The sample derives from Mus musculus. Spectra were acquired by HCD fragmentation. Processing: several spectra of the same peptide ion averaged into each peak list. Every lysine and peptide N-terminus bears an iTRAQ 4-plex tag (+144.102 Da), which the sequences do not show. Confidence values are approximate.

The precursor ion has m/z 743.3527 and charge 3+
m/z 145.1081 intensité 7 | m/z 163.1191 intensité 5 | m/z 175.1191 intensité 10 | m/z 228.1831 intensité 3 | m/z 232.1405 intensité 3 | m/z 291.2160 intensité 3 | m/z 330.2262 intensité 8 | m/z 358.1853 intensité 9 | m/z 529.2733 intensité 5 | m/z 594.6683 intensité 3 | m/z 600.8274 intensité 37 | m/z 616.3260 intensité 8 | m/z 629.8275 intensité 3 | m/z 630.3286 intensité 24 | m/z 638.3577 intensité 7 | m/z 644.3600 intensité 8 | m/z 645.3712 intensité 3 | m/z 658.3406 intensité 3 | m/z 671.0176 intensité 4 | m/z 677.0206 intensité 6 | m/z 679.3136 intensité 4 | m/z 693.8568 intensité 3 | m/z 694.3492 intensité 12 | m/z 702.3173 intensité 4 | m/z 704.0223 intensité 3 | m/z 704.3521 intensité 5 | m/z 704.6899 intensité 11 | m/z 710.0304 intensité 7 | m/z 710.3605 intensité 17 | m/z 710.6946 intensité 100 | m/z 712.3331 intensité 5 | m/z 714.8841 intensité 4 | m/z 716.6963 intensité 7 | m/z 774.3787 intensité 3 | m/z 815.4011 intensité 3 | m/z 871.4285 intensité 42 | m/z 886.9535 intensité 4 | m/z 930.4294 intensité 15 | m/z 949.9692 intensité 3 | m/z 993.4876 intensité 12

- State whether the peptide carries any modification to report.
  Yes - phosphorylation on S3.

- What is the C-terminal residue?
  Arginine, written R.

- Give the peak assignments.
  y1 at 175.1191 | y4 at 529.2733 | y7 at 774.3787 | y8 at 871.4285 | y10 2+ at 600.8274 | y11 2+ at 658.3406 | y12 2+ at 714.8841 | y15 2+ at 886.9535 | b1 at 232.1405 | b10 2+ at 679.3136 | y17-H3PO4 2+ at 949.9692 | b3-H3PO4 at 358.1853 | b6-H3PO4 at 702.3173 | b7-H3PO4 at 815.4011 | b8-H3PO4 at 930.4294 | b10-H3PO4 2+ at 630.3286 | prec-H3PO4 3+ at 710.6946 | internal-GK at 330.2262 | intact tag at 145.1081

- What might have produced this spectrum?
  {"SGS(ph)SQELDGKPSASPQER": "90%", "SGSS(ph)QELDGKPSASPQER": "10%"}

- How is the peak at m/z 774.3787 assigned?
  The signal at m/z 774.3787 is annotated y7: the last 7 residues (SASPQER), charge 1+.

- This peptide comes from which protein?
  Serine/arginine repetitive matrix protein 2 (Srrm2, Q8BTI8), residues 1495 to 1512.

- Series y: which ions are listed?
  y1, y4, y7, y8, y10, y11, y12 and y15.